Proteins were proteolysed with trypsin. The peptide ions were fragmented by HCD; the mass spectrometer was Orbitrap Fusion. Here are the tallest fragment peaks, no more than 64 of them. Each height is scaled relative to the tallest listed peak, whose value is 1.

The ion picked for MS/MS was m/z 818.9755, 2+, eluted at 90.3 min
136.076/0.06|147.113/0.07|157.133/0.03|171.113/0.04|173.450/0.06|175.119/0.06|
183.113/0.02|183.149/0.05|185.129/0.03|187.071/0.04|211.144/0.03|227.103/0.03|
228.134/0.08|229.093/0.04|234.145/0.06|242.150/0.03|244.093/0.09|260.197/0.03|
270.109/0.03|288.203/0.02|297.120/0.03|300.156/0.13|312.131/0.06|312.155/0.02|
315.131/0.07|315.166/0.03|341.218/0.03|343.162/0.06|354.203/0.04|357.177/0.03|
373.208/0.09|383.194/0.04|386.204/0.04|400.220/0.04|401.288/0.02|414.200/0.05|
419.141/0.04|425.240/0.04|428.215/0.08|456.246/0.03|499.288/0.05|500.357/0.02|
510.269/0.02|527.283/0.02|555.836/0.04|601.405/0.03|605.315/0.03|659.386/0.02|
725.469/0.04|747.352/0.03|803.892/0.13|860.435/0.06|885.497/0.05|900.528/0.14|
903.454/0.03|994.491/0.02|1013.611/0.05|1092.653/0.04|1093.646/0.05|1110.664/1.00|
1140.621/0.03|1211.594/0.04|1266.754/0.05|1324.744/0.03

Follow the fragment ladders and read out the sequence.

With a charge of 2+, the precursor at m/z 818.9755 amounts to 1635.936 Da as a neutral molecule.

Here is the y series, read from the C-terminus and starting from water plus a proton (19.018):
y1 175.119: +156.101 = R
y2 288.203: +113.084 = L/I
y3 401.288: +113.085 = L/I
y4 500.357: +99.069 = V
y5 601.405: +101.048 = T
y(n) 900.528: +299.123 = a stretch of undetermined residues
y(n) 1013.611: +113.083 = L/I
y(n) 1110.664: +97.053 = P
y(n) 1266.754: +156.090 = possibly R, or G + V
Subtracting the last y ion from MH+: 370.19 = a stretch of undetermined residues

b-ion ladder, read starting at the N-terminus, from a single proton (1.007):
b2 185.129: +184.122 = possibly A + L/I
b3 300.156: +115.027 = D
b(n) 428.215: +128.059 = possibly Q, or A + G
b(n) 527.283: +99.068 = V

Given the precursor mass, the b ion at 300.156 and the y ion at 1266.754 break bonds that are 71.04 apart: A
Given the precursor mass, the b ion at 428.215 and the y ion at 1266.754 break bonds that are 57.02 apart: G

Putting the steps together: <184.122>DAGVPL<299.123>TVLLR. This is not a full sequence. Read L as L or I.

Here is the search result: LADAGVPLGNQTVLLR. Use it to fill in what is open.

LA weighs 184.121, for the gap of 184.122.
GNQ weighs 299.123, for the gap of 299.123.
Peptide mass: 1635.931 Da (calculated).

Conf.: 0.99
Ion assignments: [(175.119, "y1"), (288.203, "y2"), (401.288, "y3"), (500.357, "y4"), (601.405, "y5"), (900.528, "y8"), (1013.611, "y9"), (1110.664, "y10"), (555.836, "y10++"), (1266.754, "y12"), (185.129, "b2"), (300.156, "b3"), (428.215, "b5"), (527.283, "b6"), (1092.653, "y10-H2O"), (1093.646, "y10-NH3"), (157.133, "a2"), (400.220, "a5"), (499.288, "a6"), (171.113, "internal-LG"), (183.149, "internal-PL-CO"), (187.071, "internal-AD"), (211.144, "internal-PL"), (228.134, "internal-AGV"), (244.093, "internal-DAG"), (315.131, "internal-ADAG"), (343.162, "internal-DAGV"), (510.269, "internal-PLGNQ")]